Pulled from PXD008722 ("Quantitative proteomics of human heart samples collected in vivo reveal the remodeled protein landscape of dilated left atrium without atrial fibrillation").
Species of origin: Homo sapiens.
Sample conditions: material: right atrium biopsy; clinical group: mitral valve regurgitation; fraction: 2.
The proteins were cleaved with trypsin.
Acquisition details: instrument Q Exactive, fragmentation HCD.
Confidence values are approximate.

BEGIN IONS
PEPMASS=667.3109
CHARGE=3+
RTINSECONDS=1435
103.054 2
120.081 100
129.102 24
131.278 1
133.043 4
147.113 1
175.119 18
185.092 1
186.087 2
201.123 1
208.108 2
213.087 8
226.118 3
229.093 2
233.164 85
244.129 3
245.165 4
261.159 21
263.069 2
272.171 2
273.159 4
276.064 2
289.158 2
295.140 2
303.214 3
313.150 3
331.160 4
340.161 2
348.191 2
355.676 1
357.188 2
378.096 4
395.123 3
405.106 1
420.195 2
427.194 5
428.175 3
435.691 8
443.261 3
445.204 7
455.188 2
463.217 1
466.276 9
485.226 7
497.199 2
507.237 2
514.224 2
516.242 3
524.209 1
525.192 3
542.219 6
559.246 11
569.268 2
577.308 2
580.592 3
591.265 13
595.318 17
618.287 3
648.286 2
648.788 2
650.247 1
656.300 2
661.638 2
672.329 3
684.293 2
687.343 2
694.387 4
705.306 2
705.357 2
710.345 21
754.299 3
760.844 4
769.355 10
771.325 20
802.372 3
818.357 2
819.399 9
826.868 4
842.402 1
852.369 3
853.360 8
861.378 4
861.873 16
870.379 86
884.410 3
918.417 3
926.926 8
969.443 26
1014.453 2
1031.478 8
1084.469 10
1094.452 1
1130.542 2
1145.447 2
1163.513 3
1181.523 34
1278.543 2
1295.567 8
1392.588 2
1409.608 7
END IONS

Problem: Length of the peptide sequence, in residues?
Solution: Number of residues: 16.

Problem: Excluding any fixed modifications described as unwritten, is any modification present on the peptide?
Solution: Yes. On the peptide: carbamidomethylation on C11.

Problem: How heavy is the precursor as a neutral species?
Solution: It comes to 1998.911 Da, via (m/z − 1.00728) × 3.

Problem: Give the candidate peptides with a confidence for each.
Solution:
1. FLSDKNNPDVC[Carbamidomethyl]DEYKR (very high, 99%)

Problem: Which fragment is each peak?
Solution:
* 120.081 = imm F
* 133.043 = imm C(cam)
* 175.119 = y1
* 185.092 = internal-PD-CO
* 201.123 = internal-LS
* 213.087 = internal-PD
* 229.093 = internal-NN
* 233.164 = a2
* 244.129 = internal-DK
* 261.159 = b2
* 276.064 = internal-C[Carbamidomethyl]D
* 289.158 = y4-H2O^2
* 303.214 = y2
* 313.150 = internal-SDK-H2O
* 331.160 = internal-SDK
* 348.191 = b3
* 355.676 = y5^2
* 357.188 = internal-KNN
* 405.106 = internal-C[Carbamidomethyl]DE
* 435.691 = y6^2
* 445.204 = b4-H2O
* 463.217 = b4
* 466.276 = y3
* 485.226 = y7^2
* 507.237 = b9-H2O^2
* 516.242 = b9^2
* 577.308 = y4-H2O
* 580.592 = y14^3
* 591.265 = y9^2
* 595.318 = y4
* 618.287 = y15^3
* 648.286 = y10^2
* 648.788 = y10^2 isotope
* 661.638 = precursor-NH3^3
* 687.343 = b6-H2O
* 705.306 = y11^2
* 705.357 = b6
* 710.345 = y5
* 760.844 = y12-NH3^2
* 769.355 = y12^2
* 802.372 = b7-NH3
* 818.357 = y13-NH3^2
* 819.399 = b7
* 826.868 = y13^2
* 852.369 = y6-H2O
* 861.378 = y14-H2O^2
* 861.873 = y14-NH3^2
* 870.379 = y6
* 918.417 = y15-NH3^2
* 926.926 = y15^2
* 969.443 = y7
* 1014.453 = b9-NH3
* 1031.478 = b9
* 1084.469 = y8
* 1130.542 = b10
* 1163.513 = y9-H2O
* 1181.523 = y9
* 1278.543 = y10-NH3
* 1295.567 = y10
* 1392.588 = y11-NH3
* 1409.608 = y11